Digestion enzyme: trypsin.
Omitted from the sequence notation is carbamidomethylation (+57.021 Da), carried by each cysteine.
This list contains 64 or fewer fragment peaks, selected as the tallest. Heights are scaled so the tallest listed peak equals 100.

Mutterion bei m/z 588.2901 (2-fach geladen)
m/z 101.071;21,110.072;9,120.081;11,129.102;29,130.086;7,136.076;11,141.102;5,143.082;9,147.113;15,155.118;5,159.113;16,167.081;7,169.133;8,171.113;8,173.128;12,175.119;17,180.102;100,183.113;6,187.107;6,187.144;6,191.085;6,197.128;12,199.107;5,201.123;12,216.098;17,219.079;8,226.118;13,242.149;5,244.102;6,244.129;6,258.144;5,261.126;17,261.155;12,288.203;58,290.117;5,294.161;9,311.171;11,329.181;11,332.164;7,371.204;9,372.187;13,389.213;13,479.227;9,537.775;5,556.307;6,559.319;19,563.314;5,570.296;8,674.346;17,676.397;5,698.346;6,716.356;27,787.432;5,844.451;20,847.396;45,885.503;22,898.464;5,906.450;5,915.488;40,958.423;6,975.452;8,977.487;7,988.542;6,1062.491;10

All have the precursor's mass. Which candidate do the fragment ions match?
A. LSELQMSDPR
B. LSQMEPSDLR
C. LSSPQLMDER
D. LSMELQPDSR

Answer: B
Ion types: b and y; matched: 4 for A, 9 for B, 5 for C and 5 for D.

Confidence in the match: secure
Explained peaks: 175.119 (y1), 288.203 (y2), 294.161 (y5++), 716.356 (y6), 847.396 (y7), 975.452 (y8), 1062.491 (y9), 201.123 (b2), 329.181 (b3), 698.346 (y6-H2O), 958.423 (y8-NH3), 479.227 (y8-H2O++), 183.113 (b2-H2O), 311.171 (b3-H2O), 173.128 (a2), 101.071 (imm(Q))